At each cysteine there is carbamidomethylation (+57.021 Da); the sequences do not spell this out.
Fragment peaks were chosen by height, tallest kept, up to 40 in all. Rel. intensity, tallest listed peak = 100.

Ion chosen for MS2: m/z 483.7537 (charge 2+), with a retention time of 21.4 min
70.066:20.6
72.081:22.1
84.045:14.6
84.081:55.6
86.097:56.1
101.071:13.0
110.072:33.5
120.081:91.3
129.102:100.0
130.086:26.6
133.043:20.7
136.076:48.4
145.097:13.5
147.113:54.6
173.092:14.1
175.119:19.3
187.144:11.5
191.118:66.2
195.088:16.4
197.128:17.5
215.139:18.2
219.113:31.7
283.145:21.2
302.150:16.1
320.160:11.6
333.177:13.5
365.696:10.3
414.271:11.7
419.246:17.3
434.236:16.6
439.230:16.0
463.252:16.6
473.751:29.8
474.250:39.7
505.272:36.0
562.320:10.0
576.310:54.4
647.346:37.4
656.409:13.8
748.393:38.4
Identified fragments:
175.12 → y1 +R
434.24 → y4 +STA
505.27 → y5 +A
576.31 → y6 +A
647.35 → y7 +A
748.39 → y8 +T
219.11 → b2 +AF
320.16 → b3 +T
365.70 → y8-H2O^2
439.23 → y9-H2O^2
302.15 → b3-H2O
191.12 → a2
120.08 → Imm-F
Possible peptides: {"AFTAAASTAR": "99%"}
Formula: C41H67N13O14; Monoisotopic mass: 965.4930 Da; Share of listed intensity explained: 38%; Bond coverage: 6 of 9; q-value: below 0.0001; From protein: Large ribosomal subunit protein mL37 (100120662, A0A7M6UN81)

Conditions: Sample source (organism): Nasonia vitripennis. Proteins were cut into peptides with trypsin. Data acquired on Q Exactive HF.